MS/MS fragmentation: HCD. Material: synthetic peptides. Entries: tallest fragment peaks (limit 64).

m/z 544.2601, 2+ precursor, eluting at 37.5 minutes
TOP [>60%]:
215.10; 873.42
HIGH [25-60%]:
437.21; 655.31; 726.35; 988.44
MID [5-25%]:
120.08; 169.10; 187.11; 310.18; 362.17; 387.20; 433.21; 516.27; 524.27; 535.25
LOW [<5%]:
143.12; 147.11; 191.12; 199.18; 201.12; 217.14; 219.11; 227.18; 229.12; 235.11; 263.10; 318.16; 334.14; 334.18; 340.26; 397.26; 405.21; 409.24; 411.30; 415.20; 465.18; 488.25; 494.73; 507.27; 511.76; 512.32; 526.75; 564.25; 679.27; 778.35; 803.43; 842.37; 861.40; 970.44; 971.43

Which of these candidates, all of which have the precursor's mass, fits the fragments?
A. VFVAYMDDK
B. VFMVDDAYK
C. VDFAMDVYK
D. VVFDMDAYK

VDFAMDVYK (C).

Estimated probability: 99%
Annotation:
873.42,y7
215.10,b2
988.44,y8
726.35,y6
655.31,y5
437.21,y7^2
187.11,a2
120.08,immonium F
362.17,b3
524.27,y4
535.25,p-18^2
433.21,b4
310.18,y2
147.11,y1
415.20,b4-18
409.24,y3
219.11,internal FA
564.25,b5
405.21,a4
191.12,internal FA-28
970.44,y8-18
679.27,b6
235.11,internal DF-28
263.10,internal DF
494.73,y8^2
778.35,b7
334.18,a3
465.18,internal DFAM
971.43,y8-17